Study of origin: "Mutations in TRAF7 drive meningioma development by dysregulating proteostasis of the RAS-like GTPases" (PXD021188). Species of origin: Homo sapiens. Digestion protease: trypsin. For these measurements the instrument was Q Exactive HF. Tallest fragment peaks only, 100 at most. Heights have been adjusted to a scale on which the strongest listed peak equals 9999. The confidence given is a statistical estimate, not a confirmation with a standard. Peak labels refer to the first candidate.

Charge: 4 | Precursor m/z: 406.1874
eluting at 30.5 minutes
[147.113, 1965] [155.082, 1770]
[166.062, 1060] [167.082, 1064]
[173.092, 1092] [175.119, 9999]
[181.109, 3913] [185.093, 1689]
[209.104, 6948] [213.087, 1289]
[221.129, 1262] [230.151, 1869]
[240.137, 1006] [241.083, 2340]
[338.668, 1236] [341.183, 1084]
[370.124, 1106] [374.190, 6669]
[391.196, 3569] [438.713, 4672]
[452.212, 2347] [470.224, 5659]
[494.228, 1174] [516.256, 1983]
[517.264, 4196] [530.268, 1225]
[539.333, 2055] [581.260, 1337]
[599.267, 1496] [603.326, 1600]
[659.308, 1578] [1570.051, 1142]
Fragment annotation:
ion	m/z
y1 +R	175.119
y3 +SE	391.196
y5++ +ER	338.668
y6++ +A	374.190
y7++ +E	438.713
y4-NH3	530.268
y5-NH3	659.308
y8-H2O++	494.228
b2-H2O	213.087
b3-H2O	341.183
b4-H2O	470.224
b5-H2O	599.267
int TK	230.151
Leading candidate: ETKEEEEAERSER, 90%
Formula: C63H104N20O30
Theoretical neutral mass: 1620.7227 Da
Backbone bonds with an ion: 5 of 12
Protein match: E3 ubiquitin-protein ligase UBR5 (UBR5, O95071)
Species: Homo sapiens
Neutral mass: 1620.720 Da
Residues whose order the peaks leave open: E1-E6, E9-R10, S11-E12